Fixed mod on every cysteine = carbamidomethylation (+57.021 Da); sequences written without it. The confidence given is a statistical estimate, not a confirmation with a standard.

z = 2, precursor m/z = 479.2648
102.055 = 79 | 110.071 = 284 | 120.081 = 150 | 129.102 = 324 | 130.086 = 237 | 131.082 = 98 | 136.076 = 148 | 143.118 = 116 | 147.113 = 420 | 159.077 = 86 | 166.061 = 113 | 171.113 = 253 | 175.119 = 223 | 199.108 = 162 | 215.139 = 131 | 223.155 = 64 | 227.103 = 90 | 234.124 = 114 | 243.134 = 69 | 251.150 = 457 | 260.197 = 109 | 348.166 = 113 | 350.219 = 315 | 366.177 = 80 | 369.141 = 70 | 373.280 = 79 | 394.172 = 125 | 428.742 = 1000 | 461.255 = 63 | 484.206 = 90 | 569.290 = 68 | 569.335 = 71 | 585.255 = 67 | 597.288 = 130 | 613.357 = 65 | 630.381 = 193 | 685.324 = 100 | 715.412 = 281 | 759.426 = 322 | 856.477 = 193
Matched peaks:
m/z 147.11: y1
m/z 260.20: y2
m/z 373.28: y3
m/z 630.38: y5
m/z 759.43: y6
m/z 856.48: y7
m/z 428.74: y7++
m/z 199.11: b2
m/z 585.26: b5
m/z 129.10: y1-H2O
m/z 130.09: y1-NH3
m/z 613.36: y5-NH3
m/z 171.11: a2
m/z 215.14: EL-CO internal
m/z 227.10: PE internal
m/z 243.13: EL internal
m/z 484.21: PEQE internal
m/z 597.29: PEQEL internal
m/z 102.06: immonium E
Suggested sequence: TPEQELIK
Certainty: confident, 99%
Monoisotopic mass: 956.5179 Da | Share of listed intensity explained: 56% | Bonds covered: 6 of 7 | Neutral mass: 956.515 Da

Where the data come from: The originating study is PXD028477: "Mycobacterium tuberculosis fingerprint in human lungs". The study covers Homo sapiens and Mycobacterium tuberculosis H37Rv. Sample details: material: exhaled breath condensate; extract: total protein, trypsin digest. Digestion protease: trypsin. Spectra were acquired on Q Exactive HF-X.